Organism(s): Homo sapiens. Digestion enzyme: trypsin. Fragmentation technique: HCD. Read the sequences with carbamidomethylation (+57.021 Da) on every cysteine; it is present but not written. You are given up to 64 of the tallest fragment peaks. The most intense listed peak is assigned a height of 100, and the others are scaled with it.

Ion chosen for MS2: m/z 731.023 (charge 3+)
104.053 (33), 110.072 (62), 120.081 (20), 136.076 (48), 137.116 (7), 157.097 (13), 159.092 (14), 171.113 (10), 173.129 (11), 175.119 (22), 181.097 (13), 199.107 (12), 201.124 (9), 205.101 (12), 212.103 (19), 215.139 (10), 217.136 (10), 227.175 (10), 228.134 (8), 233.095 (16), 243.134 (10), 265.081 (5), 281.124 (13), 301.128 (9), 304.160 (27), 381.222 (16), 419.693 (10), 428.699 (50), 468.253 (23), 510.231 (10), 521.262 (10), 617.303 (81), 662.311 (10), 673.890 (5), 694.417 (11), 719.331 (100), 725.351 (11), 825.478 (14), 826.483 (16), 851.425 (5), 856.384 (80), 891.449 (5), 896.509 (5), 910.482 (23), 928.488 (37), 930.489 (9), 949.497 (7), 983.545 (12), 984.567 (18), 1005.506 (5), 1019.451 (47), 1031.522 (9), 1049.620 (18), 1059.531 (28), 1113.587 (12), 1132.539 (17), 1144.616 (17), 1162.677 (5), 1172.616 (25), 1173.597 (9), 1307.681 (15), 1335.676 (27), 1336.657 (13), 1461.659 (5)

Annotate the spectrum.
y1 +R at 175.119; y2 +E at 304.160; y5 +TQE at 662.311; y6 +G at 719.331; y7 +H at 856.384; y7²⁺ at 428.699; y8 +Y at 1019.451; y8²⁺ at 510.231; y9 +L at 1132.539; b5 at 617.303; b8 +IPT at 928.488; b9 +M at 1059.531; b10 +L at 1172.616; b11 +Y at 1335.676; y7-H2O²⁺ at 419.693; b8-H2O at 910.482; b9-H2O²⁺ at 521.262; a10 at 1144.616; a11 at 1307.681; precursor-NH3³⁺ at 725.351; internal-TP-CO at 171.113; internal-TP-H2O at 181.097; internal-TP at 199.107; internal-TM-CO at 205.101; internal-TM at 233.095; internal-YH at 301.128; Imm-M at 104.053; Imm-H at 110.072; Imm-F at 120.081; Imm-Y at 136.076

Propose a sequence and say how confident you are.
1. RFTPDIPTMLYHGTQEER (prob. 0.99)

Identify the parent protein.
Lymphoid-specific helicase (HELLS, Q9NRZ9), residues 292 to 309.

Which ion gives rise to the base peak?
m/z 719.331 is labelled y6, which refers to the last 6 residues (GTQEER), charge 1+.